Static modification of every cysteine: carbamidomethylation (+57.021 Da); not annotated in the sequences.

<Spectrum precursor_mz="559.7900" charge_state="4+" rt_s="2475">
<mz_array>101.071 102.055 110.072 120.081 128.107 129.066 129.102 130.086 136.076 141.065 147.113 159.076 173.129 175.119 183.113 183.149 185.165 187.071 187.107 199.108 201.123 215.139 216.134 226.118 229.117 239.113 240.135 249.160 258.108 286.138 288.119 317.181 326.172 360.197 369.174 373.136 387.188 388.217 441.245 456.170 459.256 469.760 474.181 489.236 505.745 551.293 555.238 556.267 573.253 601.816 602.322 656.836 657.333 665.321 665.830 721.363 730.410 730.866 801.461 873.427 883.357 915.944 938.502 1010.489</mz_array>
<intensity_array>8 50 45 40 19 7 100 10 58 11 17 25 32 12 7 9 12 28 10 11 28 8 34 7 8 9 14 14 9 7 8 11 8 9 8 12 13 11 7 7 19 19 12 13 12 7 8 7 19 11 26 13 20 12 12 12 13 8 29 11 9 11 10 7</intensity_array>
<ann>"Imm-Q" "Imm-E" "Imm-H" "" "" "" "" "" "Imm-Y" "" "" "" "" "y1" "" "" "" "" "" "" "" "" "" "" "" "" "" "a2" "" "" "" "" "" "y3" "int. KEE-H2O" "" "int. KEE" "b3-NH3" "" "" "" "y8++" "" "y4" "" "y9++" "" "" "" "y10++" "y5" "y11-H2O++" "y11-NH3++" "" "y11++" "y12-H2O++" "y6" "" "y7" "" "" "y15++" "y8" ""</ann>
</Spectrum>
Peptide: LYKEELEQTYHAKLENAR with an M+1 precursor
Certainty: fairly high
Bond coverage: 11 of 17
From protein: Lamin-B1 (LMNB1, P20700)
Taxon: Homo sapiens

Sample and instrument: Taxon: Homo sapiens. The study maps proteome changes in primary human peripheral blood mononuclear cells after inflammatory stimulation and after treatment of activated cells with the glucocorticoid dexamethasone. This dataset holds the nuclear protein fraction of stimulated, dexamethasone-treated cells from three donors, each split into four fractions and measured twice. Recorded for this sample: material: peripheral blood mononuclear cells; treatment: inflammatory stimulation plus dexamethasone; extract: nuclear proteins; method: Q Exactive LC-MS/MS. Peptides were produced with trypsin as the protease. MS2 fragmentation method: HCD.